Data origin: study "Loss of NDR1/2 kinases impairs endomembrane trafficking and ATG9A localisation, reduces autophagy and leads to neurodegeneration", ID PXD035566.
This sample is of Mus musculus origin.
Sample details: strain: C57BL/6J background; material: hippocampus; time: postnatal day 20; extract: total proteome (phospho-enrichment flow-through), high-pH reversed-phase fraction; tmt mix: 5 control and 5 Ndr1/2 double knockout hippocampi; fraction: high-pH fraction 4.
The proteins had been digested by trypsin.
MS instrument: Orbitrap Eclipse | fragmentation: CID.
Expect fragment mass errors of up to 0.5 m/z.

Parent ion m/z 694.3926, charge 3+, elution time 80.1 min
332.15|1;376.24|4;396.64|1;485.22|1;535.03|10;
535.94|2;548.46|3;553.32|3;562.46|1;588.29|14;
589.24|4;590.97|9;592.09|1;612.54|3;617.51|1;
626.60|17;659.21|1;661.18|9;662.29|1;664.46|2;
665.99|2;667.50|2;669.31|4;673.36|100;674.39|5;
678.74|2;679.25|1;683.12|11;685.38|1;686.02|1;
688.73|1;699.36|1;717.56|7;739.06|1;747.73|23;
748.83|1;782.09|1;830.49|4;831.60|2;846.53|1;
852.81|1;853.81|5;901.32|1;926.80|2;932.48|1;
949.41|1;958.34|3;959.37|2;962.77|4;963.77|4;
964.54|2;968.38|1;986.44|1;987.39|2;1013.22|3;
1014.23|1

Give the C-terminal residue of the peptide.
That is lysine (K).

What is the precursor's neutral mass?
Result 2080.156 Da; calc: (m/z − 1.00728) × 3.

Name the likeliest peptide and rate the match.
1) (+229.16)-LNEVITSHGAIEPDK(+229.16), 0.99

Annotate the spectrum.
mz,ion
376.24,y1
548.46,y8^2
553.32,b8-H2O^2
588.29,y3
589.24,y3 M+1
590.97,b9^2
626.60,b10^2
683.12,b11^2
747.73,b12^2
830.49,y5
831.60,y5 M+1

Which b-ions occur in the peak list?
b9, b10, b11 and b12.

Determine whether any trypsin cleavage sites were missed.
Count: 0.

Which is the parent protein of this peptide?
Glycylpeptide N-tetradecanoyltransferase 2 (Nmt2, O70311), residues 161 to 175.